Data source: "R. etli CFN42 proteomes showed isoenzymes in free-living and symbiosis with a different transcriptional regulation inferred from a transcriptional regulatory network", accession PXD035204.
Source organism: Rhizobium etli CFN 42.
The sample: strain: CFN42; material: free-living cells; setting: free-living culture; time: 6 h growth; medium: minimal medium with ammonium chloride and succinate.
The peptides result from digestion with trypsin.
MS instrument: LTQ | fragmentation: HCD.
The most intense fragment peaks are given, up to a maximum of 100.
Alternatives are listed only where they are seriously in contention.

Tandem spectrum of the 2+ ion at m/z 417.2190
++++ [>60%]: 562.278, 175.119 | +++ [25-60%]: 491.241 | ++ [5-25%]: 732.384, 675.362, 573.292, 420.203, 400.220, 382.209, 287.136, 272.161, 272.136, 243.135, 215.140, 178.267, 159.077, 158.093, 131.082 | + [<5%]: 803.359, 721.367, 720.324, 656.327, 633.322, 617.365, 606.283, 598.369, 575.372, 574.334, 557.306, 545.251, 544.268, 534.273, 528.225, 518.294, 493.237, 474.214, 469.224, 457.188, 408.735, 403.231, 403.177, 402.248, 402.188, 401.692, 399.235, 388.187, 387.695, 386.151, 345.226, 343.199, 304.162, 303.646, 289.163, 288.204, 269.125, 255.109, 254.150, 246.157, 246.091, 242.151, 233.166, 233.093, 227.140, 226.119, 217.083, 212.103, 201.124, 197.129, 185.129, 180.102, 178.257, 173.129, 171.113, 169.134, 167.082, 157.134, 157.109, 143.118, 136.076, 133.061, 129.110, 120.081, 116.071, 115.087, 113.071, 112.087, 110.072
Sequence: TGIAAMNR
Estimated probability: 99%
Modified residues: none
Chemical formula: C33H60N12O11S
Explained intensity: 68%
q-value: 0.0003
Assigned peaks:
- 562.28: y5
- 175.12: y1
- 491.24: y4
- 732.38: y7
- 420.20: y3
- 675.36: y6
- 159.08: b2
- 272.16: b3
- 272.14: y2-NH3
- 131.08: a2
- 158.09: y1-NH3
- 143.12: int(GI-CO)
- 545.25: y5-NH3
- 403.18: y3-NH3
- 289.16: y2
- 157.13: int(IA-CO)
- 254.15: b3-H2O
- 185.13: int(IA)
- 474.21: y4-NH3
- 112.09: imm R-NH3
- 343.20: b4
- 171.11: int(GI)
- 246.09: int(MN)
- 157.11: y1-H2O
- 242.15: int(GIA)